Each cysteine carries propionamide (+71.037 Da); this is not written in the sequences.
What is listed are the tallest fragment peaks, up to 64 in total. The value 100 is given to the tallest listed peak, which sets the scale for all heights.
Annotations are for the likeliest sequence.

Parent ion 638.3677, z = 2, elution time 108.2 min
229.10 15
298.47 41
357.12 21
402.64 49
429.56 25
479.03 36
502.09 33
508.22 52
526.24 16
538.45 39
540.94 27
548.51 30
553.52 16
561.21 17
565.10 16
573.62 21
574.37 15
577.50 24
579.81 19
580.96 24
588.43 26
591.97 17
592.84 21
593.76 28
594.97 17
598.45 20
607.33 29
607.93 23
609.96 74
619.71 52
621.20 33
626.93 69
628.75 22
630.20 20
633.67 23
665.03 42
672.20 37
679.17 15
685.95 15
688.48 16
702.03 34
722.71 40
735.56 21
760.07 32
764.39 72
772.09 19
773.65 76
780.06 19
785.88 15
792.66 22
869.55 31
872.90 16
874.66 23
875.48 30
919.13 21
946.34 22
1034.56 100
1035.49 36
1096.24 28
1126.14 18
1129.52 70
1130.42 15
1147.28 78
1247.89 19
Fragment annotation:
  588.43 y6
  1034.56 y10
  357.12 b3
  688.48 b6
  1129.52 b11
  1035.49 y10 isotope
  1130.42 b11 isotope
Hits:
- KLDFAIADALAK (99%)
Mods: none
Molecular formula: C59H98N14O17
Theoretical neutral mass: 1274.7234 Da
Intensity explained: 14%
Source protein: D-cysteine desulfhydrase (Defa_23890, A0ABQ0EBF2)
Taxon: Desulfovibrio falkowii
Neutral mass: 1274.721 Da

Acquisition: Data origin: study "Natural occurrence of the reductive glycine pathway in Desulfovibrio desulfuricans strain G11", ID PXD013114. The origin of the sample is Desulfovibrio falkowii. The sample: strain: G11 (DSM 7057); material: cells; medium: heterotrophic (acetate/H2/CO2/sulphate); time: late exponential phase. The sample was digested using trypsin. Fragment spectra were generated by CID and measured on LTQ Orbitrap. Fragment tolerance: 0.5 m/z.